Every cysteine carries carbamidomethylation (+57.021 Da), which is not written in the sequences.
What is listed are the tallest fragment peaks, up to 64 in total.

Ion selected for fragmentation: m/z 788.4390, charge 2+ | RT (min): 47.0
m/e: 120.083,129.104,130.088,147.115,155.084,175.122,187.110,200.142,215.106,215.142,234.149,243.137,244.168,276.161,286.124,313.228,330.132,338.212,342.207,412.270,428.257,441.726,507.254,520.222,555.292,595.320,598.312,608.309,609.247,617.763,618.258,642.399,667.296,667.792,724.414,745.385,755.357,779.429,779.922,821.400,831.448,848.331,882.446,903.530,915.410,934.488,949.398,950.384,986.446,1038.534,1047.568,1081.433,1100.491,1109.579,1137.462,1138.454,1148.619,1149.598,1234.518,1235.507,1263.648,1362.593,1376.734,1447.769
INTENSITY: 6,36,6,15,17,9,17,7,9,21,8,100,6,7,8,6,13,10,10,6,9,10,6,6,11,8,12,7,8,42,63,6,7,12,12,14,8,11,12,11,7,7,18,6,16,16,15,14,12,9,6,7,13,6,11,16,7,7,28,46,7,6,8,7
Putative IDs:
1) KALDTIITTVDEEK	0.99
PTMs: none
Formula: C68H118N16O26
Theoretical neutral mass: 1574.8403 Da
Mass error: +14.7 ppm
Bond coverage: 9 of 13
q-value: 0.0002
Protein: Hydroxymethylglutaryl-CoA synthase (mvaS, A0A1D2L756)
Position in protein: 242-255
Observed mass: 1574.863 Da
Identified fragments:
* 147.115 = y(1)
* 276.161 = y(2)
* 821.400 = y(7)
* 934.488 = y(8)
* 1047.568 = y(9)
* 1148.619 = y(10)
* 1263.648 = y(11)
* 1376.734 = y(12)
* 1447.769 = y(13)
* 200.142 = b(2)
* 313.228 = b(3)
* 428.257 = b(4)
* 129.104 = y(1)-H2O
* 130.088 = y(1)-NH3
* 779.429 = precursor-H2O^2
* 779.922 = precursor-NH3^2

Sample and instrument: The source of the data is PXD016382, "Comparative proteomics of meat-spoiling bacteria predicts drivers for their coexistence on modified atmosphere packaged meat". Sample details: material: bacterial cells; medium: meat simulation medium; time: exponential growth phase. For digestion, trypsin was used. MS/MS on Q Exactive HF-X, fragmentation by HCD.